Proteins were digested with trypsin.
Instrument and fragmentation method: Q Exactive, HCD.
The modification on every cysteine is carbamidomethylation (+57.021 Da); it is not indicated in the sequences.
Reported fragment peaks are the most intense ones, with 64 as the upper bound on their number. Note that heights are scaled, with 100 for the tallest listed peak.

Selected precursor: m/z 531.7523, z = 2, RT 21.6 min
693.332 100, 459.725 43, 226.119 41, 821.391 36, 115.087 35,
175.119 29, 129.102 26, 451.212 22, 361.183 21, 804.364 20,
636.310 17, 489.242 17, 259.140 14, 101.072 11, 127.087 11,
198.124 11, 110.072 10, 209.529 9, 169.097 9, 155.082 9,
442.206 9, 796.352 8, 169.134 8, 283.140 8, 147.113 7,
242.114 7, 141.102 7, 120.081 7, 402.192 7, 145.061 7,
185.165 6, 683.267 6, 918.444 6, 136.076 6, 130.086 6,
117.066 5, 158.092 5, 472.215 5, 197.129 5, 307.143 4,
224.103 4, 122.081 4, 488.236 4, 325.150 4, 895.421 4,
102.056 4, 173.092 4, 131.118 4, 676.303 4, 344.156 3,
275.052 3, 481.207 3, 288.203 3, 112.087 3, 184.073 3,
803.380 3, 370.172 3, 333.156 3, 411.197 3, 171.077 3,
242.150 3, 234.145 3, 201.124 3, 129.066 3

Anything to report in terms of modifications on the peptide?
Modifications to report: none.

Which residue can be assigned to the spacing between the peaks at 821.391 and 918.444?
The residue matching the gap of 97.053 is proline (P), residue mass 97.053.

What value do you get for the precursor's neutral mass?
With 1.00728 as the proton mass, (m/z − 1.00728) × 2 = 1061.490 Da.

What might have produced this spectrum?
#1 SGPQGFQGER 0.99

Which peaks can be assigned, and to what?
[(175.12, "y(1)+"), (361.18, "y(3)+"), (489.24, "y(4)+"), (636.31, "y(5)+"), (693.33, "y(6)+"), (821.39, "y(7)+"), (411.20, "y(7)++"), (918.44, "y(8)+"), (459.73, "y(8)++"), (488.24, "y(9)++"), (145.06, "b(2)+"), (242.11, "b(3)+"), (370.17, "b(4)+"), (158.09, "y(1)-NH3+"), (344.16, "y(3)-NH3+"), (472.22, "y(4)-NH3+"), (676.30, "y(6)-NH3+"), (803.38, "y(7)-H2O+"), (804.36, "y(7)-NH3+"), (402.19, "y(7)-H2O++"), (451.21, "y(8)-NH3++"), (224.10, "b(3)-H2O+"), (117.07, "a(2)+"), (127.09, "int. GP-CO"), (155.08, "int. GP"), (198.12, "int. PQ-CO"), (226.12, "int. PQ"), (283.14, "int. GPQ"), (333.16, "int. QGF"), (101.07, "imm(Q)"), (102.06, "imm(E)"), (112.09, "imm(R-NH3)"), (120.08, "imm(F)")]

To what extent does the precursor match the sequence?
We calculate m/z 531.7518, so the error is +1.0 ppm.

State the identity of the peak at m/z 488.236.
That's y(9)++ at m/z 488.236, in other words the last 9 residues (GPQGFQGER), charge 2+.

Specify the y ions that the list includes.
y1, y3, y4, y5, y6, y7, y8 and y9.